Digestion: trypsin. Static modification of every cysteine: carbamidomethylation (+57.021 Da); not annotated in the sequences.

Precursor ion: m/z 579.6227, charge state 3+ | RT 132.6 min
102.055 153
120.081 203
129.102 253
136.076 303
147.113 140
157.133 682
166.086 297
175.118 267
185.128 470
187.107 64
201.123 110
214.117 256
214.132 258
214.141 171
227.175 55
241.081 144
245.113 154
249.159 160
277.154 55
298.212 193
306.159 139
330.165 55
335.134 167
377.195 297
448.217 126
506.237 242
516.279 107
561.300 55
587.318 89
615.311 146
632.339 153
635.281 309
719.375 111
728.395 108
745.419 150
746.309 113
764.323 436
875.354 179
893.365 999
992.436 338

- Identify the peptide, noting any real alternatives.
  ALLYGNIVEEEEAMR
Confidence: 99%

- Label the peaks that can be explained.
  175.118 [y1 +R]; 306.159 [y2 +M]; 377.195 [y3 +A]; 506.237 [y4 +E]; 635.281 [y5 +E]; 764.323 [y6 +E]; 893.365 [y7 +E]; 992.436 [y8 +V]; 185.128 [b2 +AL]; 298.212 [b3 +L]; 632.339 [b6 +YGN]; 745.419 [b7 +I]; 245.113 [y4-NH3²⁺]; 746.309 [y6-H2O]; 875.354 [y7-H2O]; 615.311 [b6-NH3]; 728.395 [b7-NH3]; 157.133 [a2]; 227.175 [int. LL]; 249.159 [int. LY-CO]; 277.154 [int. LY]; 335.134 [int. YGN]; 448.217 [int. LYGN]; 102.055 [E immonium]; 136.076 [Y immonium]